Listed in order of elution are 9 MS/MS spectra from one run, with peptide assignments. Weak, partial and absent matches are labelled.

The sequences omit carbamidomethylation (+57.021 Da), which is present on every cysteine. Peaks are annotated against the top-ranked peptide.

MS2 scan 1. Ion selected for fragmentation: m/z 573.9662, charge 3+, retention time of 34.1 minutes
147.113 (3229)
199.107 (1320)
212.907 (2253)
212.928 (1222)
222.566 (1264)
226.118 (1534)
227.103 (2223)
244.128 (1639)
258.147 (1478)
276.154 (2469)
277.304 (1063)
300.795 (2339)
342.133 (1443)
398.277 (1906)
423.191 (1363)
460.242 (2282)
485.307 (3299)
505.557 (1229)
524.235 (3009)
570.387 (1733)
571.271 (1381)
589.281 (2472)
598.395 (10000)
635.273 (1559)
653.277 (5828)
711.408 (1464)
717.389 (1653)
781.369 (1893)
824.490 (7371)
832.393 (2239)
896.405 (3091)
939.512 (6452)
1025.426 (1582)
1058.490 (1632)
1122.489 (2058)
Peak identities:
ion	m/z
y1	147.11
y2	276.15
y3	423.19
y4	524.24
y5	653.28
y6	781.37
y7	896.41
y8	1025.43
y9	1122.49
b4	398.28
b6	598.40
b8	824.49
b9	939.51
y2-H2O	258.15
y4-CH4SO	460.24
y5-CH4SO	589.28
y5-H2O	635.27
int PE-CO	199.11
int PE	227.10
int DK	244.13
Potential peptides:
#1 LGGK[Trimethyl]LSPEDKETM[Oxidation]EK (probable)

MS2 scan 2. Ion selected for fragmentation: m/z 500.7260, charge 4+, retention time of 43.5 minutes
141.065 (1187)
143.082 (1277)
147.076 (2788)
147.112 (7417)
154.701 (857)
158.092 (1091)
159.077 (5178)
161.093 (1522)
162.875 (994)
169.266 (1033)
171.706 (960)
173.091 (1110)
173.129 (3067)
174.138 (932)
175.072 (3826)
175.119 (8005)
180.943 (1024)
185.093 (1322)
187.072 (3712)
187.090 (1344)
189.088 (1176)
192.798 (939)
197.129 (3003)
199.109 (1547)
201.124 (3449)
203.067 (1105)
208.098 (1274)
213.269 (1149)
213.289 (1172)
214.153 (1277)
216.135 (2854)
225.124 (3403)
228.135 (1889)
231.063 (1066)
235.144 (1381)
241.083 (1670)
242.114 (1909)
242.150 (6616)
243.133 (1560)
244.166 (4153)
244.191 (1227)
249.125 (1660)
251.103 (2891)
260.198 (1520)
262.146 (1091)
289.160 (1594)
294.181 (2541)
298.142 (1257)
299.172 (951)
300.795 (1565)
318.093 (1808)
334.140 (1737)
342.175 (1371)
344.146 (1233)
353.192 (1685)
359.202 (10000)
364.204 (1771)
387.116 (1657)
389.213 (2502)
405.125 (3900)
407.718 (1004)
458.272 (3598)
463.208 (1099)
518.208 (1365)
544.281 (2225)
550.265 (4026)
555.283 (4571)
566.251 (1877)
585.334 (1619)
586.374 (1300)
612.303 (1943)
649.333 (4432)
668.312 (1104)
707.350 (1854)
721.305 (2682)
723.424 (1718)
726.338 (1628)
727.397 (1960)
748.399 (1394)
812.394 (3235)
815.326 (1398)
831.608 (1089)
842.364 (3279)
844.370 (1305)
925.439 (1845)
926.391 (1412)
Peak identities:
ion	m/z
y1	175.12
y2	262.15
y3	359.20
y4	458.27
y5	586.37
y6	723.42
y9++	555.28
y10++	612.30
b2	175.07
b4	405.13
b5	518.21
y1-NH3	158.09
y3-NH3	342.18
y11-NH3++	668.31
b4-H2O	387.12
a2	147.08
int SDD	318.09
int DDL	344.15
Potential peptides:
#1 SSDDLEENPCEHKVPSR at M+1 (secure)

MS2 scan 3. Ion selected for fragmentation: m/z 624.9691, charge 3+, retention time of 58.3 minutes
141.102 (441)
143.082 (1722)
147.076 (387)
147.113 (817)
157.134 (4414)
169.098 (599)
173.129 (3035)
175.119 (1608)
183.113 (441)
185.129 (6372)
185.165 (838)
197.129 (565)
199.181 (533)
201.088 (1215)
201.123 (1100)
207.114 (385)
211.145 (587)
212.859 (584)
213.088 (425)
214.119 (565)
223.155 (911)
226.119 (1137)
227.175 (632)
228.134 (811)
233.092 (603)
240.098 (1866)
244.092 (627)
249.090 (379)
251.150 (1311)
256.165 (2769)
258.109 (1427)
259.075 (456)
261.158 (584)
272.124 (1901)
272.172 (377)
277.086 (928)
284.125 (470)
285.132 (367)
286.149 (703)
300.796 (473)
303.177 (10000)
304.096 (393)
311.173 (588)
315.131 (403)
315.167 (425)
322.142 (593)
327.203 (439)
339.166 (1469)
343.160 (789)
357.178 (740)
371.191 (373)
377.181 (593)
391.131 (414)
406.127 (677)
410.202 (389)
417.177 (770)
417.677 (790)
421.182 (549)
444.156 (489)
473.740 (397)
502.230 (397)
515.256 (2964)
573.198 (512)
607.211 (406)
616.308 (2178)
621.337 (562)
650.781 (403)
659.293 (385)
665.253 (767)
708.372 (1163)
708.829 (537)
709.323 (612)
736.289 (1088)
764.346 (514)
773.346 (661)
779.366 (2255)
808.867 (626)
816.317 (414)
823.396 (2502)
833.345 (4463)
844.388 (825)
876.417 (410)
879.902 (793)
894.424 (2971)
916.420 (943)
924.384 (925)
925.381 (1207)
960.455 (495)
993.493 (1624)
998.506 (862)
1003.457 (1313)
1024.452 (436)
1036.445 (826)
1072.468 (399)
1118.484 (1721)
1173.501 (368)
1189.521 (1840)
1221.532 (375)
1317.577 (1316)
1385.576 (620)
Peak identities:
ion	m/z
y1	175.12
y2	303.18
y4	515.26
y5	616.31
y6	779.37
y7	916.42
y8	1003.46
y8++	502.23
y9	1118.48
y10	1189.52
y11	1317.58
y11++	659.29
y12++	708.83
y13++	773.35
y14++	808.87
y15++	844.39
y16++	879.90
b2	185.13
b3	256.17
b4	327.20
y2-NH3	286.15
y11-NH3++	650.78
y13-H2O++	764.35
a2	157.13
int AA	143.08
int AE	201.09
int PD	213.09
int AAA	214.12
int VQ	228.13
int DQ	244.09
int AAE	272.12
int QAD	315.13
int EVQ-H2O	339.17
int AAAE	343.16
int EVQ	357.18
int AAEV	371.19
Potential peptides:
#1 IAAAEVQADSHYTPDQR at M+1 (secure)

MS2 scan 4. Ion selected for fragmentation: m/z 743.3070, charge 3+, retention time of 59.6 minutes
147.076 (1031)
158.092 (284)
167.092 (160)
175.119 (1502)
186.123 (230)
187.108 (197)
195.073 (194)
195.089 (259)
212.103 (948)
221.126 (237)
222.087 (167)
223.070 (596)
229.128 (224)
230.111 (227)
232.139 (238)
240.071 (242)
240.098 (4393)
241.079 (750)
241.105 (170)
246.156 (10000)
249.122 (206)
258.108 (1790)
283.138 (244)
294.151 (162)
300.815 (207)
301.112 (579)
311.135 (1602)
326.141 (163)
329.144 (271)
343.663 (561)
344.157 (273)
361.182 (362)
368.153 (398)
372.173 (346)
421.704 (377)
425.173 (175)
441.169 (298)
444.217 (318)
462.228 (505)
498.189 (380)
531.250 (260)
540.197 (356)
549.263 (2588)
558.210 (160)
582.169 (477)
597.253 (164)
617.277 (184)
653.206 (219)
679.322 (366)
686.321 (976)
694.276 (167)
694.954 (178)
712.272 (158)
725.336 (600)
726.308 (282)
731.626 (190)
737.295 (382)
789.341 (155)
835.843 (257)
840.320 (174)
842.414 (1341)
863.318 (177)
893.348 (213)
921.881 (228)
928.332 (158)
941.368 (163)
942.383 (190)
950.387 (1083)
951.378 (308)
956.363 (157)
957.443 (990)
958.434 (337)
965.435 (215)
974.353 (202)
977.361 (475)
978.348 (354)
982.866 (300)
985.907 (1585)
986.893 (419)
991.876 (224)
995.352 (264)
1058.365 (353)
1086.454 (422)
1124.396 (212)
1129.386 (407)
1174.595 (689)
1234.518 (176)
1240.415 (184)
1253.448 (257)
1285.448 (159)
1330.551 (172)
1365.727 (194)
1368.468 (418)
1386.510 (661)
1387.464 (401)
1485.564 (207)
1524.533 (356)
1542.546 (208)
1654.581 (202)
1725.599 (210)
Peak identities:
ion	m/z
y1	175.12
y2	246.16
y3	361.18
y4	462.23
y5	549.26
y6	686.32
y6++	343.66
y7++	372.17
y8	842.41
y8++	421.70
y9	957.44
y11++	617.28
y15++	835.84
y17++	921.88
y18++	950.39
y19++	985.91
b2	258.11
b3	329.14
b6	558.21
b10	995.35
b13	1386.51
b14	1485.56
b16++	840.32
b19++	991.88
y1-NH3	158.09
y2-NH3	229.13
y3-NH3	344.16
y4-H2O	444.22
y5-H2O	531.25
y7-H2O	725.34
y7-NH3	726.31
y12-NH3	1330.55
y18-H2O++	941.37
b2-H2O	240.10
b2-NH3	241.08
b3-H2O	311.14
b4-H2O	368.15
b5-H2O	425.17
b6-H2O	540.20
b9-H2O	863.32
b10-H2O	977.36
b10-NH3	978.35
b12-H2O	1253.45
b13-H2O	1368.47
b19-H2O++	982.87
a2	230.11
p-H2O+++	737.30
int GH-CO	167.09
int GH	195.09
int AGGD	301.11
int HSTD	441.17
Potential peptides:
#1 EQAGGDATENFEDVGHSTDAR + a sodium ion in place of a proton (+21.982 Da) (site open) (probable)

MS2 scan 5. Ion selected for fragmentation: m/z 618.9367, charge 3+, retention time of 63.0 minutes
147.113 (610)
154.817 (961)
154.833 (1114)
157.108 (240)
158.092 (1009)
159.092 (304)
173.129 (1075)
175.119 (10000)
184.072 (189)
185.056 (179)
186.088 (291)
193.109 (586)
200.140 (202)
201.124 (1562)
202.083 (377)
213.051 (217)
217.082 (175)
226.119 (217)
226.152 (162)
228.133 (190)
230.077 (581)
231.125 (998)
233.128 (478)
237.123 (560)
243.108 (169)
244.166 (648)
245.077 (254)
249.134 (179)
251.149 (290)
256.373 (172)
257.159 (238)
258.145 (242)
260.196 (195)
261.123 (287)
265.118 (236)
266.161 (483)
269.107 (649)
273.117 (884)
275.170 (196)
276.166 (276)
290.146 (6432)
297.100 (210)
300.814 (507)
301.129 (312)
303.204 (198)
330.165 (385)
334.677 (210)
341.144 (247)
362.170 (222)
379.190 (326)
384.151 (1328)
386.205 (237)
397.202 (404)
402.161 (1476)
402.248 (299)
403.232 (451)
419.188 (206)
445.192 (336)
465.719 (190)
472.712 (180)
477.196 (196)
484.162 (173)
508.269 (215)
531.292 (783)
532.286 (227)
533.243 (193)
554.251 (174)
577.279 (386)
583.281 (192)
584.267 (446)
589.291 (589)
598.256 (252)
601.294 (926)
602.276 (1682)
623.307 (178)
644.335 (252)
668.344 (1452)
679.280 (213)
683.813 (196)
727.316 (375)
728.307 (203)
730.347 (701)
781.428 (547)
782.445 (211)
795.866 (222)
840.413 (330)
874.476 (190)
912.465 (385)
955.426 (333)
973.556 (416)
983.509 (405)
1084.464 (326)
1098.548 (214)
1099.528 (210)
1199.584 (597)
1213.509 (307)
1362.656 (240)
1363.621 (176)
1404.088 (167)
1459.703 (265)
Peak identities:
ion	m/z
y1	147.11
y2	244.17
y4	533.24
y6	727.32
y7	840.41
y8	955.43
y9	1084.46
y10	1213.51
b2	230.08
y2-H2O	226.15
y10-H2O++	598.26
b2-NH3	213.05
a2	202.08
Potential peptides:
#1 NN[Deamidated]GQNLEEDLGHCEPK (uncertain)
#2 N[Deamidated]NGQNLEEDLGHCEPK (outside chance)

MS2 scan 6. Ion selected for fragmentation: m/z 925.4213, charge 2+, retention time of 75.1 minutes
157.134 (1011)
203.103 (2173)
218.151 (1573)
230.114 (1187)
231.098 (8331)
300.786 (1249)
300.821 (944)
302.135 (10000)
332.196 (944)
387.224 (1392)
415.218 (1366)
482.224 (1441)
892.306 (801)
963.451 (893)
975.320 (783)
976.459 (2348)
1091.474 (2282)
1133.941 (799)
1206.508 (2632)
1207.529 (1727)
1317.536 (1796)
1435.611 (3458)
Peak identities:
ion	m/z
y2	218.15
y9	976.46
y10	1091.47
y11	1206.51
y13	1435.61
b2	231.10
b3	302.14
b4	415.22
y12-NH3	1317.54
a2	203.10
a4	387.22
int TQ	230.11
Potential peptides:
#1 TEAITQDN[Deamidated]GGSHFSWAK (probable)

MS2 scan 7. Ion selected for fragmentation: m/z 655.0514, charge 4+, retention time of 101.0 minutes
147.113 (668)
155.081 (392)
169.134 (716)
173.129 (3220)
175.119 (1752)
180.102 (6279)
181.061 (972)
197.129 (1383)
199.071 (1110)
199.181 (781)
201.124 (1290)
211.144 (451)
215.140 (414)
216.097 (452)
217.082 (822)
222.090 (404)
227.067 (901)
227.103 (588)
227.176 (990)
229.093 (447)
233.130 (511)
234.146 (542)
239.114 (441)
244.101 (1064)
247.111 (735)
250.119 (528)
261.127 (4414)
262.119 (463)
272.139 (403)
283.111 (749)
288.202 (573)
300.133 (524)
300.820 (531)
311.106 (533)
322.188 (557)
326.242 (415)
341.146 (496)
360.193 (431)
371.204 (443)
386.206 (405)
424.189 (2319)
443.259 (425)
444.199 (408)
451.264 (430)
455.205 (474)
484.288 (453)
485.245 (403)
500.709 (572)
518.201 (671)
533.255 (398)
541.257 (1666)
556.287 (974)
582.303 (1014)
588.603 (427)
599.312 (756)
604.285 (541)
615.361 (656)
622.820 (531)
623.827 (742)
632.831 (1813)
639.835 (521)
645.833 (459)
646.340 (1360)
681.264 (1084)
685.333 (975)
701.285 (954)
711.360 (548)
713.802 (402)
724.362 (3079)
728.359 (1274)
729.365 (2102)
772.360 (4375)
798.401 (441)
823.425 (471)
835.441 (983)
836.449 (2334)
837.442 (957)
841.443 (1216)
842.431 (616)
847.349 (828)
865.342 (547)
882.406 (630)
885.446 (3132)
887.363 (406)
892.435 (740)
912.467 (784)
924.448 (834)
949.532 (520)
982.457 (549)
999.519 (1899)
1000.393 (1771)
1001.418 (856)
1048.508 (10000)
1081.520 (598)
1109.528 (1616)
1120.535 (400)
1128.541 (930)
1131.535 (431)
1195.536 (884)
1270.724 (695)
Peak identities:
ion	m/z
y1	147.11
y2	234.15
y3	371.20
y4	484.29
y5	599.31
y6	728.36
y7	841.44
y9	999.52
y10	1128.54
y19++	1109.53
y7-H2O	823.43
b2-H2O	227.07
b5-H2O	518.20
b6-H2O	681.26
b8-H2O	865.34
a2	217.08
y6 isotope	729.37
Potential peptides:
#1 EDPGHYPSLTNNYESALEDLHSK at M+1 (probable)

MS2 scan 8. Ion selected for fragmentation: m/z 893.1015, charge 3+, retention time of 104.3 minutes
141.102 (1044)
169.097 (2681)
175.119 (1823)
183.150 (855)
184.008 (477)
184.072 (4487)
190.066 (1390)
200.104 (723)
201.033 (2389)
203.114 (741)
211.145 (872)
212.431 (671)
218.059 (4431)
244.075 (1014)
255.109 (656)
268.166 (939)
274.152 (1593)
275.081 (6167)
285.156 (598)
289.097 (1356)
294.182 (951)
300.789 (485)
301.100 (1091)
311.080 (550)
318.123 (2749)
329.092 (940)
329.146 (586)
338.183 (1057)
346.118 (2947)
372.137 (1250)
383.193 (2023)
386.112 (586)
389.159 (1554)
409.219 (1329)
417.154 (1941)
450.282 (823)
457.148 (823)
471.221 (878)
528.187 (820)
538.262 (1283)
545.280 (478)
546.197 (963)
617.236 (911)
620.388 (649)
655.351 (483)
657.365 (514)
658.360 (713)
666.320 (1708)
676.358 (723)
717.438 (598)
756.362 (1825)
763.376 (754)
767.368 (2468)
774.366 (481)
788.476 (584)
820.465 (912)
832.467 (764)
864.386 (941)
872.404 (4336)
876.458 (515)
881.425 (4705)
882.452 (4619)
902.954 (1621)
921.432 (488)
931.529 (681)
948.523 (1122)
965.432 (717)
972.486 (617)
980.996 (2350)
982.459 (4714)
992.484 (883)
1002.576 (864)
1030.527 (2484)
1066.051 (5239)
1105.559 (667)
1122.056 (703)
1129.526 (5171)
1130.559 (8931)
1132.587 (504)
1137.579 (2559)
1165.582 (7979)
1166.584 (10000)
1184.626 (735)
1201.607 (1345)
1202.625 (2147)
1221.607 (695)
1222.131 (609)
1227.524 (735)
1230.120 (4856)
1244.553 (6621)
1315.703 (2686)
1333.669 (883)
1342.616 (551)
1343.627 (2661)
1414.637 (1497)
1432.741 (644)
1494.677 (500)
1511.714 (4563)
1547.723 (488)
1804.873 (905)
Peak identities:
ion	m/z
y1	175.12
y2	338.18
y3	409.22
y4	538.26
y5	666.32
y6	767.37
y8	982.46
y9	1129.53
y10	1244.55
y11	1343.63
y13	1511.71
y13++	756.36
y16	1804.87
y16++	902.95
y17++	981.00
y18++	1030.53
y19++	1066.05
y22++	1201.61
y23++	1230.12
b2	218.06
b3	275.08
b4	346.12
b5	417.15
b6	546.20
b7	617.24
b9	872.40
b12	1165.58
b14	1333.67
b15	1432.74
y7-NH3	864.39
y8-NH3	965.43
y10-NH3	1227.52
y13-NH3	1494.68
y17-NH3++	972.49
y20-NH3++	1122.06
y23-NH3++	1221.61
b6-H2O	528.19
a2	190.07
a4	318.12
a5	389.16
a12	1137.58
int PA-CO	141.10
int PA	169.10
int GAA	200.10
int VPA	268.17
int CGA	289.10
int PPV	294.18
int QEA	329.15
int PAVD	383.19
int VRPP	450.28
b12 isotope	1166.58
Potential peptides:
#1 GCGAAEAVRPPVPAVDFTNTQEAYR at M+1 (secure)

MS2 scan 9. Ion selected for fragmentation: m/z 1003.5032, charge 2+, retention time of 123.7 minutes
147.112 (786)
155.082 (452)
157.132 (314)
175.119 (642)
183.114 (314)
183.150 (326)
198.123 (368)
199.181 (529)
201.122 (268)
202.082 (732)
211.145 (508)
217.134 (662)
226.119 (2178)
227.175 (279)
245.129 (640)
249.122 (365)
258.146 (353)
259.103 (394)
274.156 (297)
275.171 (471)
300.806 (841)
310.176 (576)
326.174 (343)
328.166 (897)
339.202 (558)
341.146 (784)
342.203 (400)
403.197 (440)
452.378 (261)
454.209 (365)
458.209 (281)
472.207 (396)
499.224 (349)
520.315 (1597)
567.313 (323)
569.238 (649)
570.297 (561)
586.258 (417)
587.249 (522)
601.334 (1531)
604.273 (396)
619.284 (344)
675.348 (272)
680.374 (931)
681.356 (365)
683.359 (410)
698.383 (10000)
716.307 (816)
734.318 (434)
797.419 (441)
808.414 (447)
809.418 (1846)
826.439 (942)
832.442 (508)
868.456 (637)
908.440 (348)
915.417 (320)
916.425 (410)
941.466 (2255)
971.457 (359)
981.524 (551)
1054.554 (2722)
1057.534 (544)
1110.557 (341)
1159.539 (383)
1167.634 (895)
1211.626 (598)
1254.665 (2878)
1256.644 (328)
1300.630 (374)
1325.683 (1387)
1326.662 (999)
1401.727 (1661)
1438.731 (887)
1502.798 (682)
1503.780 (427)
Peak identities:
ion	m/z
y1	147.11
y2	275.17
y6	601.33
y7	698.38
y8	826.44
y9	941.47
y10	1054.55
y11	1167.63
y12	1254.67
y13	1401.73
b2	202.08
b3	259.10
b6	604.27
y2-NH3	258.15
y7-H2O	680.37
y7-NH3	681.36
y8-NH3	809.42
b6-H2O	586.26
b6-NH3	587.25
b7-NH3	734.32
int GP	155.08
int SI-H2O	183.11
int QP-CO	198.12
int II-CO	199.18
int SI	201.12
int PF-CO	217.13
int QP	226.12
int II	227.18
int PF	245.13
int FT	249.12
int DQP	341.15
int IID	342.20
int GPFT	403.20
Potential peptides:
#1 NSGPFTFSIIDQPPGTAQK at M+1 (secure)

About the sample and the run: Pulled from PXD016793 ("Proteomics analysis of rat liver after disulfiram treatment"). Species of origin: Rattus norvegicus. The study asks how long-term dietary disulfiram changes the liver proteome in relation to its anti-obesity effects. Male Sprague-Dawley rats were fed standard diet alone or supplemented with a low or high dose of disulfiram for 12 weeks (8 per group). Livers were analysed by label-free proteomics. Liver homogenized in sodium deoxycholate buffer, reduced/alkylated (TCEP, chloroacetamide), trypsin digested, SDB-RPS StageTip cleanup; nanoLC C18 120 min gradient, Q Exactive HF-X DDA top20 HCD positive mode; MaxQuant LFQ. Conditions of this sample: strain: Sprague-Dawley; material: liver; treatment: none (standard diet alone); dose: 0 mg/kg body weight; medium: standard diet; time: 12 weeks. Proteolytic enzyme: trypsin. Fragmentation = HCD.